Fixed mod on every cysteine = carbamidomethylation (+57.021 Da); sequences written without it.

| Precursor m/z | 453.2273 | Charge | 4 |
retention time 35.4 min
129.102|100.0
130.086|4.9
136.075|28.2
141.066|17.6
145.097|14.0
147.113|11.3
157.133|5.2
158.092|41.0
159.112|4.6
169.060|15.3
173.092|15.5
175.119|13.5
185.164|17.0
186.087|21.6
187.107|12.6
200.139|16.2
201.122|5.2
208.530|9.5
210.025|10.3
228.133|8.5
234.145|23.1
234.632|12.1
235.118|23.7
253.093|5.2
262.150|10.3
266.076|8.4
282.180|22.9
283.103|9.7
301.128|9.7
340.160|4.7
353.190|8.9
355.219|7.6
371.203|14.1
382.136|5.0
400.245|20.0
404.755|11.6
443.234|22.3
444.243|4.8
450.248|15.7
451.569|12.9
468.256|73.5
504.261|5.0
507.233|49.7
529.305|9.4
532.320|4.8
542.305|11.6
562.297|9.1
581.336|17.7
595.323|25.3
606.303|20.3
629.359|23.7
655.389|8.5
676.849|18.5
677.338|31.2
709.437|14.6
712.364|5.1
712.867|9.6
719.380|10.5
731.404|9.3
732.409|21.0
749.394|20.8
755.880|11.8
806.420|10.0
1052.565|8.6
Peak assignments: y1+ +K (147.113), y2+ +S (234.145), y3+ +H (371.203), y4+ +P (468.256), y4++ (234.632), y5+ +L (581.336), y6+ +K (709.437), y6++ (355.219), y7++ +V (404.755), y9+ +DE (1052.565), y10++ +H (595.323), y11++ +Y (676.849), y11+++ (451.569), y12++ +A (712.364), y13++ +S (755.880), y13+++ (504.261), b2+ +NA (186.087), y1-H2O+ (129.102), y1-NH3+ (130.086), y3-H2O+ (353.190), y4-H2O+ (450.248), b2-NH3+ (169.060), b3-NH3+ (283.103), a2+ (158.092), int HDE (382.136), immonium Y (136.075)
Likeliest peptide: NANSAYHDEVKLPHSK [99%]
Modified residues: none
Molecular formula: C78H120N24O26
Mass error: -0.3 ppm
Backbone bonds with an ion: 13 of 15
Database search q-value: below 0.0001
Organism: Amycolatopsis mediterranei
Stretches of unproven order: N1-A2, D8-E9

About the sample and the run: The specimen is from Amycolatopsis mediterranei S699. Sample conditions: material: cells. Peptides were produced with trypsin as the protease. The instrument used was Q Exactive.